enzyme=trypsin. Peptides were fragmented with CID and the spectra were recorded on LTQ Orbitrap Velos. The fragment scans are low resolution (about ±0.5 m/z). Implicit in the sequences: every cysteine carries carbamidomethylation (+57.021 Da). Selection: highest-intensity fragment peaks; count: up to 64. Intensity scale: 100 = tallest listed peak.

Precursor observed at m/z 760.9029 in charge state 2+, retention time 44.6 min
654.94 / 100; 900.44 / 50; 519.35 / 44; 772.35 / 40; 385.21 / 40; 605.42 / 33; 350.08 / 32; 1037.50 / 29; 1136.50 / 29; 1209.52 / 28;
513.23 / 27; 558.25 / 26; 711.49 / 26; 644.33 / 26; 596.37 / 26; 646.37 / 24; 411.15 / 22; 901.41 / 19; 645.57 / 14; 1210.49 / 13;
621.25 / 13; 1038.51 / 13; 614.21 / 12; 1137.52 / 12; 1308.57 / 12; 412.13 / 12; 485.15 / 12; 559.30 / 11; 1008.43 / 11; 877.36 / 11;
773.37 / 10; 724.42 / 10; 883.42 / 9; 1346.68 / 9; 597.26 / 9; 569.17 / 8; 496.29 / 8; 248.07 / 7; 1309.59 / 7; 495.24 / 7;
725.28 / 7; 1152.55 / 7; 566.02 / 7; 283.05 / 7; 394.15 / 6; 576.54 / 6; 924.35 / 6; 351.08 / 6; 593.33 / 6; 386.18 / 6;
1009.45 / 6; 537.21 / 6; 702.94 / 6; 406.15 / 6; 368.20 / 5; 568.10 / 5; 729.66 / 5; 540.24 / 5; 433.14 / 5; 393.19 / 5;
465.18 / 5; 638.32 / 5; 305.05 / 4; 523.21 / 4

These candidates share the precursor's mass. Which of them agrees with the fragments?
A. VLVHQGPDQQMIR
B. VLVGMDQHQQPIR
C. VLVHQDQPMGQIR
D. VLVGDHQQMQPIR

D (VLVGDHQQMQPIR).

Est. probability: 99%
Annotation: [(654.94, "y11^2"), (900.44, "y7"), (519.35, "y8^2"), (772.35, "y6"), (385.21, "y3"), (605.42, "y10^2"), (1037.50, "y8"), (1136.50, "b10"), (1209.52, "y10"), (513.23, "y4"), (711.49, "y12^2"), (644.33, "y5"), (596.37, "y10-H2O^2"), (901.41, "y7 M+1"), (1210.49, "y10 M+1"), (621.25, "b6"), (1038.51, "y8 M+1"), (1137.52, "b10 M+1"), (1308.57, "y11"), (1008.43, "b9"), (877.36, "b8"), (773.37, "y6 M+1"), (883.42, "y7-NH3"), (1346.68, "b12"), (496.29, "y4-NH3"), (1309.59, "y11 M+1"), (495.24, "y4-H2O"), (1152.55, "y9"), (593.33, "a6"), (386.18, "y3 M+1"), (1009.45, "b9 M+1"), (368.20, "y3-NH3")]